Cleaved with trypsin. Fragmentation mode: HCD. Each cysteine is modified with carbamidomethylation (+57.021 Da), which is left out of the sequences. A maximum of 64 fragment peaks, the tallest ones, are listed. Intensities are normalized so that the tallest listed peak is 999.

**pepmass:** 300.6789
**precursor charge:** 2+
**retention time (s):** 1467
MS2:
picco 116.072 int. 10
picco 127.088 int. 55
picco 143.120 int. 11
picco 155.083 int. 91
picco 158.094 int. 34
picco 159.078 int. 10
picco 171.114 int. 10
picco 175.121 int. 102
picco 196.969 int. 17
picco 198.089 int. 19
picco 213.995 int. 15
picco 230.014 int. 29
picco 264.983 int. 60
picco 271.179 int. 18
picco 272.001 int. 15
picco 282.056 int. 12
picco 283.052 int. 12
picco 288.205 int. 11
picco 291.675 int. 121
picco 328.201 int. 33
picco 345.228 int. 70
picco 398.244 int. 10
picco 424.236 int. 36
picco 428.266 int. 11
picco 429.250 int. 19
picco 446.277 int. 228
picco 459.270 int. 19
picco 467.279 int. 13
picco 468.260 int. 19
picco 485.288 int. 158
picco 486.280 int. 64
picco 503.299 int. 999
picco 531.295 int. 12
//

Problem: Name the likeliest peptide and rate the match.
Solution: PGTGLR
Estimated confidence: 99%

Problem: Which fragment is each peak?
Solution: a(2) at 127.09 | GL-CO internal at 143.12 | b(2) at 155.08 | y(1)-NH3 at 158.09 | GT internal at 159.08 | GL internal at 171.11 | y(1) at 175.12 | y(2)-NH3 at 271.18 | y(2) at 288.21 | parent-H2O^2 at 291.68 | y(3)-NH3 at 328.20 | y(3) at 345.23 | y(4)-H2O at 428.27 | y(4)-NH3 at 429.25 | y(4) at 446.28 | y(5)-H2O at 485.29 | y(5) at 503.30

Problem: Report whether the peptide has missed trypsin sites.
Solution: There are none.

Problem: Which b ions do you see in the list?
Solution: b2.